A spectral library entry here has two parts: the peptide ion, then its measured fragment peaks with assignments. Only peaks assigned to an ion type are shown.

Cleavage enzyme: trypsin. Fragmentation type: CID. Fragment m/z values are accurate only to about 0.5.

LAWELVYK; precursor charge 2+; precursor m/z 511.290
157.1	9	a2+
159.0	3	W immonium
185.1	32	b2+
310.1	11	y2+
371.1	6	b3+
409.2	4	y3+
419.2	56	y6++
500.0	6	b4+
502.2	12	precursor-H2O++
522.1	8	y4+
523.0	2	y4+ iso1
613.2	5	b5+
633.1	3	y5-H2O+
651.1	16	y5+
652.1	8	y5+ iso1
712.1	9	b6+
837.2	100	y6+
838.1	57	y6+ iso1
875.2	5	b7+
908.2	10	y7+
909.2	5	y7+ iso1
How sure: 99%

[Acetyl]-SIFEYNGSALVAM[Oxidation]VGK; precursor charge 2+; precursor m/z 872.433
521.1	100	y5+
522.1	33	y5+ iso1
620.2	40	y6+
751.3	43	y14++
804.2	71	y8+
835.2	37	b7-H2O+
1062.3	42	y11+
1124.2	60	b10+
1125.1	51	b10+ iso1
1225.2	40	y12+
How sure: 99%